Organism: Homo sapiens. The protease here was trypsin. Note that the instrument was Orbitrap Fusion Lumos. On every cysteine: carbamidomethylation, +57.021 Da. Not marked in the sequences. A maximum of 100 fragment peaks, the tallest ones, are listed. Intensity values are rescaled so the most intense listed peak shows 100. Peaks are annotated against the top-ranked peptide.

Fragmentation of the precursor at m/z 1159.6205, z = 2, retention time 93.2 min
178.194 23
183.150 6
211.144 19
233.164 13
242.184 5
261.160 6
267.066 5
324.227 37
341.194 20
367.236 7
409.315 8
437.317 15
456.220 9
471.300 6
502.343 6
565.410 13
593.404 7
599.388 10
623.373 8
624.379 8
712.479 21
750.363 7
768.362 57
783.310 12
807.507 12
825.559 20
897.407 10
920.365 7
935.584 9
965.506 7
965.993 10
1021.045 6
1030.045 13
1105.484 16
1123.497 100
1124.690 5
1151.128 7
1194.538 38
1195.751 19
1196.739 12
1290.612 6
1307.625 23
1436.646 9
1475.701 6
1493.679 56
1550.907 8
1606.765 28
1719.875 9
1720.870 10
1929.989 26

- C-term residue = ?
  That is lysine (K).

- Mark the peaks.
  y3: 341.19
y4: 456.22
y7: 768.36
y8: 897.41
y10: 1123.50
y11: 1194.54
y12: 1307.63
y13: 1436.65
y14: 1493.68
y15: 1606.77
y16: 1719.88
y18: 1929.99
y18 2+: 965.51
b2: 261.16
b5: 599.39
b6: 712.48
b7: 825.56
b10: 1124.69
b11: 1195.75
b14: 1550.91
y7-H2O: 750.36
y10-H2O: 1105.48
y12-NH3: 1290.61
y14-H2O: 1475.70
y19-NH3 2+: 1021.05
a2: 233.16
precursor-NH3 2+: 1151.13
internal PL-CO: 183.15
internal PL: 211.14
internal LK: 242.18
internal PLL: 324.23
internal PLLIGE: 623.37
y16 isotope: 1720.87

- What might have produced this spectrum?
  FLKPLLIGELAPEEPSQDHGK
Estimated confidence: almost certain

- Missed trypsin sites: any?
  Zero missed sites.